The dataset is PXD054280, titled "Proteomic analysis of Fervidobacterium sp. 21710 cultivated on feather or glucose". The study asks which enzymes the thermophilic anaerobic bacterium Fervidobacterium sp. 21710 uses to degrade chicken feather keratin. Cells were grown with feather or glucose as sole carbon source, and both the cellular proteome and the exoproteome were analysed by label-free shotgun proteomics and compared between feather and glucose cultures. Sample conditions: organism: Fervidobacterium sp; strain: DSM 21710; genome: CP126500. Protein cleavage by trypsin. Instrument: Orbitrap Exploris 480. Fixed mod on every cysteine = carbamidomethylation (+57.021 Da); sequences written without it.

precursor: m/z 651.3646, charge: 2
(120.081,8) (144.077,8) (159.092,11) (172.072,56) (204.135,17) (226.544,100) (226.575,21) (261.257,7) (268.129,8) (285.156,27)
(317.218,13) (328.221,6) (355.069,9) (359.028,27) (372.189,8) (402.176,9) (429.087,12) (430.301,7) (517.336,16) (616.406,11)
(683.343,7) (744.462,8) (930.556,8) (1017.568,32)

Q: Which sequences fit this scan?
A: NGISWQVSLLGK (very high, 99%)

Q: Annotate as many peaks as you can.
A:
- 204.135: y2
- 317.218: y3
- 430.301: y4
- 517.336: y5
- 616.406: y6
- 744.462: y7
- 1017.568: y9
- 172.072: b2
- 285.156: b3
- 372.189: b4
- 268.129: b3-NH3
- 144.077: a2
- 402.176: int(SWQ)
- 159.092: immonium W

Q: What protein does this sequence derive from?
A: M18 family aminopeptidase (JM64_02980, A0A172T275, Fervidobacterium pennivorans), residues 382 to 393 (shared; other genes: 3).